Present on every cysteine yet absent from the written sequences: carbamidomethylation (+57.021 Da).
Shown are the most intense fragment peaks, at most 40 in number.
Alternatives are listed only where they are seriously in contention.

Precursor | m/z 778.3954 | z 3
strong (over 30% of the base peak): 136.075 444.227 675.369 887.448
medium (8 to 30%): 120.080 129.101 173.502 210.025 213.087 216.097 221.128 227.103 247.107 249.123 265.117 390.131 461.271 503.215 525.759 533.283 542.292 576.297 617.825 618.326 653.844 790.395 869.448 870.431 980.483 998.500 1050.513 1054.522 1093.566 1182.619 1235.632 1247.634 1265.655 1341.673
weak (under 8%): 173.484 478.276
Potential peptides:
* EYDLIVHQLATYPDVN(+0.98)NSIK [very likely]
Modifications: deamidation on N16 | Molecular formula: C105H161N25O35 | Calculated mass: 2332.1587 Da | Mass error: +2.4 ppm | Intensity explained: 70% | Backbone bonds with an ion: 9 of 19 | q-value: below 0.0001 | Observed mass: 2332.164 Da | Order taken from the database: E1-H7, L9-A10, N17-K20
Ion assignments: 129.101 is y_1-H2O | 136.075 is Imm-Y | 213.087 is internal-PD | 265.117 is a_2 | 390.131 is b_3-H2O | 444.227 is y_8²⁺ | 461.271 is y_4 | 478.276 is internal-IVHQ | 503.215 is b_4-H2O | 525.759 is y_9²⁺ | 576.297 is y_5 | 675.369 is y_6 | 790.395 is y_7 | 869.448 is y_8-H2O | 870.431 is b_7 | 887.448 is y_8 | 980.483 is b_8-H2O | 998.500 is b_8 | 1050.513 is y_9 | 1093.566 is b_9-H2O | 1182.619 is b_10 | 1265.655 is b_11-H2O

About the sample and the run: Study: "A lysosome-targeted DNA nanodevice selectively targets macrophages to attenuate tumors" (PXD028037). Taxon: Mus musculus. The peptides result from digestion with trypsin. Fragmentation by HCD; spectra measured on Orbitrap Fusion Lumos.